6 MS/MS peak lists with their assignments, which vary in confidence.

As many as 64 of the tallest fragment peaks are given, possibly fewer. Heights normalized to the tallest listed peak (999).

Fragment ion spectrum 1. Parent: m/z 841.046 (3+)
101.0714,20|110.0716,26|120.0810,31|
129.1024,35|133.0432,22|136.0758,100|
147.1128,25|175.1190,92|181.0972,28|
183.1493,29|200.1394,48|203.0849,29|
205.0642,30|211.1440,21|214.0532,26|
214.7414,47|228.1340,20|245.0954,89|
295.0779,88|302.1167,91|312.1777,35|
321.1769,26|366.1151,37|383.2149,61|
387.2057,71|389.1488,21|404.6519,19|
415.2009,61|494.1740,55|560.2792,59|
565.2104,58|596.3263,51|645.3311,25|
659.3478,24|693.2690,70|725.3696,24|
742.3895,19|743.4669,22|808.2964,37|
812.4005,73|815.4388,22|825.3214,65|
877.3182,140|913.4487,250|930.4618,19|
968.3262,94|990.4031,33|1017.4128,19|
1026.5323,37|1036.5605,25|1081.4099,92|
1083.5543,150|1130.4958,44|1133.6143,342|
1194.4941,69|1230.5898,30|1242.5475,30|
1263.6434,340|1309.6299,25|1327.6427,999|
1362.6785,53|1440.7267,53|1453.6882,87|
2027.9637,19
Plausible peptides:
1. M(+31.99)MAQAQDC(+57.02)LLPM(+15.99)GITSENVAHR (prob. 60%)
2. MM(+31.99)AQAQDC(+57.02)LLPM(+15.99)GITSENVAHR (prob. 30%)
Peak annotations, taking the likeliest candidate: imm. Q (101.0714), imm. H (110.0716), imm. C(cam) (133.0432), y1 (175.1190), int(LP-28) (183.1493), int(MA) (203.0849), int(M(+15.99)G) (205.0642), int(LP) (211.1440), int(PM(+15.99)) (245.0954), b2 (295.0779), int(PM(+15.99)G) (302.1167), y2 (312.1777), b3 (366.1151), y3 (383.2149), int(C(+57.02)LL) (387.2057), int(DC(+57.02)L) (389.1488), int(LPM(+15.99)G) (415.2009), b4 (494.1740), b5 (565.2104), y5 (596.3263), b6 (693.2690), y6 (725.3696), b7 (808.2964), y7 (812.4005), y8 (913.4487), b8 (968.3262), y9 (1026.5323), b9 (1081.4099), y10 (1083.5543), b10 (1194.4941), y11 (1230.5898), y12-64 (1263.6434), y12-18 (1309.6299), y12 (1327.6427), y13 (1440.7267), y18 (2027.9637)

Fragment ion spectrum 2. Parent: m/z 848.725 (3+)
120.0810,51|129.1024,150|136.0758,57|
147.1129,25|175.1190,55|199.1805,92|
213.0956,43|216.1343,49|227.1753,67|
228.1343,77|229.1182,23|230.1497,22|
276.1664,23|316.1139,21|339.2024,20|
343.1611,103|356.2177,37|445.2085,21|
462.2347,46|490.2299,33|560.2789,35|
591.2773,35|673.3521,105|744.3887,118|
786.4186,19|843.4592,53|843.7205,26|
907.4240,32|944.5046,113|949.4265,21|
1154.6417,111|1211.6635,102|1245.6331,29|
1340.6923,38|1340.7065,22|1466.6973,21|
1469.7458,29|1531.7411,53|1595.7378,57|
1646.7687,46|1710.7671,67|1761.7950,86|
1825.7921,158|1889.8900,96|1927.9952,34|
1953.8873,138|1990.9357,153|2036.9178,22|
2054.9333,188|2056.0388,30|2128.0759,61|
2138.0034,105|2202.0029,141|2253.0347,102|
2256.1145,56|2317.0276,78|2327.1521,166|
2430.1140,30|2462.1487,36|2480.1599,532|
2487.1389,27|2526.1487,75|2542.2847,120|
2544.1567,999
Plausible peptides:
1. GGLDFTKDDENVNSQPFM(+15.99)RW(+15.99)R (prob. 60%)
2. GGLDFTKDDENVNSQP(+15.99)FM(+15.99)RWR (prob. 10%)
3. other (prob. 30%)
Peak annotations, taking the likeliest candidate: imm. F (120.0810), y1 (175.1190), b3 (228.1343), b4 (343.1611), a5 (462.2347), b5 (490.2299), b6 (591.2773), y6-17 (907.4240), b9 (949.4265), y11 (1466.6973), y12-64 (1531.7411), y12 (1595.7378), y13-64 (1646.7687), y13 (1710.7671), y14-64 (1761.7950), y14 (1825.7921), y15-64 (1889.8900), y15 (1953.8873), y16-64 (1990.9357), y16-18 (2036.9178), y16 (2054.9333), y17-64 (2138.0034), y17 (2202.0029), y18-64 (2253.0347), y18 (2317.0276), y19 (2430.1140), y20 (2487.1389), p (2544.1567)

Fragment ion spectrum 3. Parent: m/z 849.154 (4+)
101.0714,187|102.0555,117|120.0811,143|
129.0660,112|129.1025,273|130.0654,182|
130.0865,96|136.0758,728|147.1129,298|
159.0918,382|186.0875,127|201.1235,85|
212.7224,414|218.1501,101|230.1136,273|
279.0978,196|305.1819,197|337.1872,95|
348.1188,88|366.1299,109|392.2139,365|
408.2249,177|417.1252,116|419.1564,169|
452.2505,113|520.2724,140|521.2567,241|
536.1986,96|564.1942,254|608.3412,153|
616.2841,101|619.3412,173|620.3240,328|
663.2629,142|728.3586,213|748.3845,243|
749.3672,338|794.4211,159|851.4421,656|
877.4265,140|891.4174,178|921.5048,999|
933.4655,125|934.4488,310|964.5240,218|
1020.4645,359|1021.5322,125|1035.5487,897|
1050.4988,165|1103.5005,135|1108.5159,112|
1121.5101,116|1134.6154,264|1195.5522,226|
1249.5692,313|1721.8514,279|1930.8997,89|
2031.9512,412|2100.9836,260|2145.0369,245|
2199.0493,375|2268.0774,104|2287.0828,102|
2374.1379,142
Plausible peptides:
1. KDIENQYETQITQIEHEVSSSGQ(+0.98)EVQSSAK (prob. 50%)
2. KDIENQYETQITQIEHEVSSSGQEVQ(+0.98)SSAK (prob. 45%)
From protein: Keratin, type I cytoskeletal 9 (KRT9, P35527)
Peak annotations, taking the likeliest candidate: imm. Q (101.0714), imm. E (102.0555), y1-18 (129.1025), y1-17 (130.0865), imm. Y (136.0758), y1 (147.1129), y2-17 (201.1235), y2 (218.1501), int(TQ) (230.1136), y3 (305.1819), y4 (392.2139), y5 (520.2724), b10-18^2 (616.2841), y6 (619.3412), b6 (728.3586), y7 (748.3845), y8 (877.4265), b7 (891.4174), y9 (934.4488), b8 (1020.4645), b17^2 (1050.4988), b9-18 (1103.5005), y11 (1108.5159), b9 (1121.5101), y12 (1195.5522), b10 (1249.5692), y18 (1930.8997), y19 (2031.9512), y20 (2145.0369), b18 (2199.0493), b19-18 (2268.0774), y22 (2374.1379)

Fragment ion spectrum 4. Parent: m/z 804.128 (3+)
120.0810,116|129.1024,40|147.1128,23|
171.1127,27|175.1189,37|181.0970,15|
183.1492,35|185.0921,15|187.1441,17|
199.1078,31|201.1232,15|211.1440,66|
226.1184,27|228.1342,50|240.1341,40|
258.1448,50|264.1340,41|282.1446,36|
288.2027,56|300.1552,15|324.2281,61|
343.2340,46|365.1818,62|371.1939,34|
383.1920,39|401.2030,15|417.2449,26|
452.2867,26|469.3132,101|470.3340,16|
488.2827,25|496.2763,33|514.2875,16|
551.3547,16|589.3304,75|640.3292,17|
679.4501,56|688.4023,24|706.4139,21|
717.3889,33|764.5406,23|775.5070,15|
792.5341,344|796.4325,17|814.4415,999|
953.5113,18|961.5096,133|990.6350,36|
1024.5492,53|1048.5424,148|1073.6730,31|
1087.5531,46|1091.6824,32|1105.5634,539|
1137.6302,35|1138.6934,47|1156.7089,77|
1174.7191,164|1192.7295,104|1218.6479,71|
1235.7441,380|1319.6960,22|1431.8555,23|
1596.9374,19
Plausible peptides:
1. KLNLPILPTTTIGSFPQTAELR (prob. 75%)
2. other (prob. 25%)
Peak annotations: imm. F (120.0810), int(IG) (171.1127), y1 (175.1189), int(PT-18) (181.0970), int(LP-28) (183.1492), int(PT) (199.1078), int(LP) (211.1440), int(PQ) (226.1184), int(LN) (228.1342), int(IGS-18) (240.1341), int(IGS) (258.1448), int(PTT-18) (282.1446), y2 (288.2027), int(PTT) (300.1552), int(LPI) (324.2281), int(PTTT) (401.2030), y3 (417.2449), b4-17 (452.2867), b4 (469.3132), y4 (488.2827), int(PTTTI) (514.2875), y5 (589.3304), int(PQTAEL) (640.3292), b6 (679.4501), y6 (717.3889), a7 (764.5406), b7-17 (775.5070), b7 (792.5341), y7-18 (796.4325), y7 (814.4415), y8 (961.5096), b9 (990.6350), y9 (1048.5424), b10-18 (1073.6730), y10-18 (1087.5531), b10 (1091.6824), y10 (1105.5634), b11-18 (1174.7191), b11 (1192.7295), y11 (1218.6479), y12 (1319.6960), b14-18 (1431.8555), b15 (1596.9374)

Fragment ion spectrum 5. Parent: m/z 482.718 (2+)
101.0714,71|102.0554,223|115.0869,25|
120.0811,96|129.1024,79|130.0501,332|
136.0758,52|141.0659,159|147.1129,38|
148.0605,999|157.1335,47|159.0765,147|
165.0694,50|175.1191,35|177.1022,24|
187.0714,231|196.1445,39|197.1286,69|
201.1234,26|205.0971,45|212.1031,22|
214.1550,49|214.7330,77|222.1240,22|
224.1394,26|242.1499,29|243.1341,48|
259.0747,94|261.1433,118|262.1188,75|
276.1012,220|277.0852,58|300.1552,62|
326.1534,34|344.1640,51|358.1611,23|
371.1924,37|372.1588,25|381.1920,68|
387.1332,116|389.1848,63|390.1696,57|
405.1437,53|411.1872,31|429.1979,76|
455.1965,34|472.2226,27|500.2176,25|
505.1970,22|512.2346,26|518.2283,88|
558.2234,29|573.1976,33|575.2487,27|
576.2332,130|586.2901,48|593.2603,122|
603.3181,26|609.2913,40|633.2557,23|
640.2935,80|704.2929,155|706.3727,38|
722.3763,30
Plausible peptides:
1. ADLEM(+15.99)QIE (prob. 99%)
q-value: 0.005
Order not fixed by the main ion series: A1-D2
Peak annotations: imm. Q (101.0714), imm. E (102.0554), y1-18 (130.0501), y1 (148.0605), a2 (159.0765), b2 (187.0714), int(QI-28) (214.1550), int(QI) (242.1499), y2-18 (243.1341), int(EM(+15.99)-18) (259.0747), y2 (261.1433), int(M(+15.99)Q) (276.1012), int(EM(+15.99)) (277.0852), b3 (300.1552), int(DLE) (358.1611), y3-18 (371.1924), int(LEM(+15.99)-18) (372.1588), int(EM(+15.99)Q-18) (387.1332), int(M(+15.99)QI) (389.1848), int(LEM(+15.99)) (390.1696), int(EM(+15.99)Q) (405.1437), b4-18 (411.1872), b4 (429.1979), int(DLEM(+15.99)) (505.1970), b5-64 (512.2346), y4-18 (518.2283), b5-18 (558.2234), b5 (576.2332), b6-64 (640.2935), b6 (704.2929)

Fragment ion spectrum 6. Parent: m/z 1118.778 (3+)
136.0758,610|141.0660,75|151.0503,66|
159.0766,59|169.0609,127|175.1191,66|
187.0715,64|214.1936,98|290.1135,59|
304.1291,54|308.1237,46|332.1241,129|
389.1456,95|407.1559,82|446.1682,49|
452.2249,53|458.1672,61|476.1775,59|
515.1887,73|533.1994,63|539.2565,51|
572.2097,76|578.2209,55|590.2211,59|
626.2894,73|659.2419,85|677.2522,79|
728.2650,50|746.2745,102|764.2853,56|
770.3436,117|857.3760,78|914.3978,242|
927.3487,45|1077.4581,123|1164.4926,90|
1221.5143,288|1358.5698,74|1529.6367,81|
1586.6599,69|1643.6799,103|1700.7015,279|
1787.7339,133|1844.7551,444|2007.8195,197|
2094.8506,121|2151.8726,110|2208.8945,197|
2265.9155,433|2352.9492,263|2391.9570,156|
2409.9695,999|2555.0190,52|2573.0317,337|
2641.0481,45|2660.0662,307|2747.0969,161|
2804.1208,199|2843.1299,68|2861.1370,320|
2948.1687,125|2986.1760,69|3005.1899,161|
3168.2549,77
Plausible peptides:
1. (+42.01)-GSYGSGGSSYGSGGGSYGSGGGGGGHGSYGSGSSSGGYR (prob. 70%)
2. other (prob. 30%)
Peak annotations: imm. Y (136.0758), a2 (159.0766), b2-18 (169.0609), y1 (175.1191), b2 (187.0715), int(SYG-18) (290.1135), int(SYG) (308.1237), b3-18 (332.1241), b4-18 (389.1456), b4 (407.1559), y4 (452.2249), b5-18 (476.1775), b6-18 (533.1994), y5 (539.2565), b7-18 (590.2211), y6 (626.2894), b8-18 (677.2522), b9-18 (764.2853), y8 (770.3436), y9 (857.3760), y10 (914.3978), b10-18 (927.3487), y11 (1077.4581), y12 (1164.4926), y13 (1221.5143), y14 (1358.5698), y17 (1529.6367), y18 (1586.6599), y19 (1643.6799), y20 (1700.7015), y21 (1787.7339), y22 (1844.7551), y23 (2007.8195), y24 (2094.8506), y25 (2151.8726), y26 (2208.8945), y27 (2265.9155), y28 (2352.9492), y29-18 (2391.9570), y29 (2409.9695), y30-18 (2555.0190), y30 (2573.0317), y31 (2660.0662), y32 (2747.0969), y33 (2804.1208), y34-18 (2843.1299), y34 (2861.1370), y35 (2948.1687), y36 (3005.1899), y37 (3168.2549)

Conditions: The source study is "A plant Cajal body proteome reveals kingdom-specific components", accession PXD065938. Source species: Nicotiana benthamiana. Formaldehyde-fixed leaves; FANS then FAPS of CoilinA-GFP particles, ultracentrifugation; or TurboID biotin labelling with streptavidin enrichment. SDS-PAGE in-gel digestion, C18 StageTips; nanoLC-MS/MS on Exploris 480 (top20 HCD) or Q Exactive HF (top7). The digestion used trypsin. Multiply charged fragments may be listed at their singly charged m/z, since the data were charge-deconvoluted.